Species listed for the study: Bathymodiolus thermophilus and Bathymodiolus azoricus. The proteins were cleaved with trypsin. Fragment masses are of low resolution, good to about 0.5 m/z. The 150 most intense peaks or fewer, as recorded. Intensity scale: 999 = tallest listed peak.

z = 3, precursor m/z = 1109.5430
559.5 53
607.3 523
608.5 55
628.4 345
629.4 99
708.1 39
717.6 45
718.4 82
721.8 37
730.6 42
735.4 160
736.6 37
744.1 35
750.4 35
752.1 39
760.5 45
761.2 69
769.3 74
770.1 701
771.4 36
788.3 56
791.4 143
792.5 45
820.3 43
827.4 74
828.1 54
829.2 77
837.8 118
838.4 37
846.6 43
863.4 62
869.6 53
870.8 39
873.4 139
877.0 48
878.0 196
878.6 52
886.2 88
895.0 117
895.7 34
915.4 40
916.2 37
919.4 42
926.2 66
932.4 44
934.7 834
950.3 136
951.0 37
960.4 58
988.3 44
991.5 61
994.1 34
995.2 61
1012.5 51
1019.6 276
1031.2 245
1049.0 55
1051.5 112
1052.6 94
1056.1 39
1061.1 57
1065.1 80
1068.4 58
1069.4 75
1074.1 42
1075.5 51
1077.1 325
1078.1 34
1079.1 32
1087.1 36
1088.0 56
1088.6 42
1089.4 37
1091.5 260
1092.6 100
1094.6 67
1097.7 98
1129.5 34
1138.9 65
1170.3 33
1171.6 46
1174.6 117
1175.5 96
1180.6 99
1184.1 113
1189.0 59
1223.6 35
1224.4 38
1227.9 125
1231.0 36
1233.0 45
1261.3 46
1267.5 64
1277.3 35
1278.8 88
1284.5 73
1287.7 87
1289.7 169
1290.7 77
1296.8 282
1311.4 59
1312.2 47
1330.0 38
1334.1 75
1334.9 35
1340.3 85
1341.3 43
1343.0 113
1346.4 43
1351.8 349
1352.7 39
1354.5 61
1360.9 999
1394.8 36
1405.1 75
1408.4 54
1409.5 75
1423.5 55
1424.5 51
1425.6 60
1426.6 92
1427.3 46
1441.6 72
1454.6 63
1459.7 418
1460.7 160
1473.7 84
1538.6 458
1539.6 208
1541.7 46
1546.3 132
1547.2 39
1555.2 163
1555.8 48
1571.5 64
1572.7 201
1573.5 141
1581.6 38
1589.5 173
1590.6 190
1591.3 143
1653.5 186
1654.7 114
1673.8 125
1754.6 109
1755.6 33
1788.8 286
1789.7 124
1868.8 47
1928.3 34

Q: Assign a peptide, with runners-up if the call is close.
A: DKTTLSNLSTLDGILTDPSSSETSQQPEYAK
Chance of being right: 0.99

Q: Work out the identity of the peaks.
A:
| m/z | ion |
|---|---|
| 1360.9 | b26²⁺ |
| 934.7 | y17²⁺ |
| 770.1 | y14²⁺ |
| 607.3 | y5 |
| 1538.6 | y14 |
| 1459.7 | b14 |
| 1351.8 | b26-H2O²⁺ |
| 628.4 | b6-H2O |
| 1077.1 | y20²⁺ |
| 1788.8 | b17 |
| 1296.8 | b25²⁺ |
| 1019.6 | y19²⁺ |
| 1539.6 | y14+i |
| 1572.7 | b15 |
| 878.0 | y16²⁺ |
| 1590.6 | b30²⁺ |
| 1653.5 | y15 |
| 1289.7 | b12 |
| 1555.2 | b29²⁺ |
| 735.4 | y6 |
| 1460.7 | b14+i |
| 873.4 | b8 |
| 950.3 | y8 |
| 1546.3 | b29-H2O²⁺ |
| 1227.9 | y23²⁺ |
| 1673.8 | b16 |
| 1789.7 | b17+i |
| 837.8 | b16²⁺ |
| 895.0 | b17²⁺ |
| 1174.6 | b11 |
| 1654.7 | y15+i |
| 1184.1 | y22²⁺ |
| 1051.5 | y9 |
| 1754.6 | y16 |
| 629.4 | b6-H2O+i |
| 1180.6 | y10 |
| 1175.5 | b11+i |
| 1052.6 | y9+i |
| 886.2 | b17-H2O²⁺ |
| 1287.7 | b25-H2O²⁺ |
| 1473.7 | b28²⁺ |
| 1290.7 | b12+i |
| 827.4 | y15²⁺ |
| 1267.5 | y11 |
| 863.4 | y7 |
| 1354.5 | y12 |
| 960.4 | b9 |
| 608.5 | y5+i |
| 1755.6 | y16+i |

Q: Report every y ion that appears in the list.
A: y5, y6, y7, y8, y9, y10, y11, y12, y14, y15, y16, y17, y19, y20, y22 and y23.

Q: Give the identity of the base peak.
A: m/z 1360.9 is labelled b26²⁺, which refers to the first 26 residues (DKTTLSNLSTLDGILTDPSSSETSQQ), charge 2+.

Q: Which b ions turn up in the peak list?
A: b8, b9, b11, b12, b14, b15, b16, b17, b25, b26, b28, b29 and b30.